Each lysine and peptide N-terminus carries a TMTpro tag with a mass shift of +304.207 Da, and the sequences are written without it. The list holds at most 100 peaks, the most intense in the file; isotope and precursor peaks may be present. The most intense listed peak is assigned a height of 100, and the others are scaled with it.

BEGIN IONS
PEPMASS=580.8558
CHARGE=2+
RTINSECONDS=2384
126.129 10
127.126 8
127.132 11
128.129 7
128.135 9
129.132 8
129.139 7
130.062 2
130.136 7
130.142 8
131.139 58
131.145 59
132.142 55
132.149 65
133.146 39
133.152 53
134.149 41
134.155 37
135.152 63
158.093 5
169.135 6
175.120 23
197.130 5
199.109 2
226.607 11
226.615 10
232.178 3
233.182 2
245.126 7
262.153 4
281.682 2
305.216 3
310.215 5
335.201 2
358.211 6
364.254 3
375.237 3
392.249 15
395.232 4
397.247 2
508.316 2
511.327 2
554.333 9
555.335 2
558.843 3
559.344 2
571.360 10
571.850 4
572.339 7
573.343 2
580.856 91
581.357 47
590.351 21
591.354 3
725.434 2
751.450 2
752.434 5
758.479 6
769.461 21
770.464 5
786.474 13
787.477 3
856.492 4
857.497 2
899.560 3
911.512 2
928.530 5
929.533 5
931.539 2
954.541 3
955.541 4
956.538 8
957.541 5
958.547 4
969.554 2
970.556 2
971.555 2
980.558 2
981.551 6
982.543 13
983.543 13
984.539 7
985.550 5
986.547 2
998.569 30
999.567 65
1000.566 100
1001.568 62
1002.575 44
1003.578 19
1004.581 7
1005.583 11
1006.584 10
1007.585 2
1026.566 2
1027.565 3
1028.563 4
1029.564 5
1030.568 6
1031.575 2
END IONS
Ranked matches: {"SPTPVLSR": "good"}
Calculated monoisotopic mass: 1159.6886 Da
Error: +7.3 ppm
Intensity explained: 63%
Source protein: Sorbin and SH3 domain-containing protein 1 (Sorbs1, Q62417)
Location: 707-714
Measured neutral mass: 1159.697 Da
Residues whose order the peaks leave open: P2-T3, P4-V5
Annotation:
- reporter, 126.129
- reporter, 127.126
- reporter, 127.132
- reporter, 128.129
- reporter, 128.135
- reporter, 129.132
- reporter, 129.139
- reporter, 130.136
- reporter, 130.142
- reporter, 131.139
- reporter, 131.145
- reporter, 132.142
- reporter, 132.149
- reporter, 133.146
- reporter, 133.152
- reporter, 134.149
- reporter, 134.155
- reporter, 135.152
- y1-NH3, 158.093
- y1, 175.120
- y2-NH3, 245.126
- y2, 262.153
- tag ion, 305.216
- internal PVL, 310.215
- y3-NH3, 358.211
- a1, 364.254
- y3, 375.237
- b1, 392.249
- internal PTPV, 395.232
- internal PVLS, 397.247
- internal PTPVL, 508.316
- y5-NH3, 554.333
- y5-NH3 13C, 555.335
- y5, 571.360
- prec-H2O^2, 571.850
- prec-NH3^2, 572.339
- prec^2, 580.856
- prec^2 13C, 581.357
- b3, 590.351
- b3 13C, 591.354
- y7-H2O, 751.450
- y7-NH3, 752.434
- a5, 758.479
- y7, 769.461
- y7 13C, 770.464
- b5, 786.474
- b5 13C, 787.477
- b6, 899.560

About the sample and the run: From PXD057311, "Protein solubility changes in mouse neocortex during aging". The sample derives from Mus musculus. Digestion was done with trypsin. The measurements used Orbitrap Exploris 480 as the mass spectrometer and HCD for fragmentation.